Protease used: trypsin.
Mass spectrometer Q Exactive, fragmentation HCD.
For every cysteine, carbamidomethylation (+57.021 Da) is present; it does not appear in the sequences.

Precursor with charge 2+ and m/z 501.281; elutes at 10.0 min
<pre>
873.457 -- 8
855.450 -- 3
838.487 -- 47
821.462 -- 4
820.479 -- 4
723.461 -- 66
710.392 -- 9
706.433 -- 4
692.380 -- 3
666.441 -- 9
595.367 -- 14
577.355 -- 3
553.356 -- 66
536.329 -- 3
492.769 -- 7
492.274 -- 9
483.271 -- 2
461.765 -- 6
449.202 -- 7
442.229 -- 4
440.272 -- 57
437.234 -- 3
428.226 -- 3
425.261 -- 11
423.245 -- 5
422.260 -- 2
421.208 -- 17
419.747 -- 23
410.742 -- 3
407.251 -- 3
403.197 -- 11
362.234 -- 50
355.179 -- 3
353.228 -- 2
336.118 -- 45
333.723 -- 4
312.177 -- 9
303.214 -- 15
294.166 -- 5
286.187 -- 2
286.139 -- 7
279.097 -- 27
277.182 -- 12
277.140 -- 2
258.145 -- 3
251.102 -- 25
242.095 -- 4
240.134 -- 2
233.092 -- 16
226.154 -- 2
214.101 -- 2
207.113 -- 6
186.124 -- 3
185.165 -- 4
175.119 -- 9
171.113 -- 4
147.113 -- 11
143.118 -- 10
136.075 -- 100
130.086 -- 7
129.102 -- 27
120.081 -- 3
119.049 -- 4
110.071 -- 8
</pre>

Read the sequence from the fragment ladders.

Precursor m/z 501.281 at 2+ works out to 1000.547 Da neutral mass.

In the y series, reading runs from the C-terminus and begins at water plus a proton (19.018):
y1 147.113: +128.095 = K
y2 303.214: +156.101 = R
y3 440.272: +137.058 = H
y4 553.356: +113.084 = L/I
y5 666.441: +113.085 = L/I
y6 723.461: +57.020 = G
y7 838.487: +115.026 = maybe D
Subtract the last y ion from the whole peptide (MH+): 163.07 = Y

Here is the b series, read from the N-terminus and starting from a proton (1.007):
b2 279.097: +278.090 = a gap (could be D + Y, or F + M, or M + M(+15.99), in either order)
b3 336.118: +57.021 = G
b4 449.202: +113.084 = L/I
b(n) 855.450: +406.248 = an unread stretch
MH+ minus water minus the last b ion: 128.09 = K

These singly charged ions give only part of the sequence: Y[115.026 Da]GLLHRK. L = Leu or Ile.

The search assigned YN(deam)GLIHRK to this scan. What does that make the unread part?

N(deam) accounts for the 115.026 gap (calc. 115.027).
Whole peptide: calculated 1000.545 Da, measured 1000.547.

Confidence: near certain, 99%
Peaks accounted for: y1 (147.113); y2 (303.214); y3 (440.272); y4 (553.356); y4^2 (277.182); y5 (666.441); y5^2 (333.723); y6 (723.461); y6^2 (362.234); y7 (838.487); y7^2 (419.747); b2 (279.097); b3 (336.118); b4 (449.202); b7 (855.450); b7^2 (428.226); y1-H2O (129.102); y1-NH3 (130.086); y2-NH3 (286.187); y3-H2O (422.260); y3-NH3 (423.245); y4-NH3 (536.329); y6-NH3 (706.433); y7-NH3 (821.462); a2 (251.102); a4 (421.208); prec-H2O^2 (492.274); prec-NH3^2 (492.769); GL-CO internal (143.118); GL internal (171.113); N(deam)GL internal (286.139); HR internal (294.166); IHR internal (407.251); imm H (110.071); imm Y (136.075)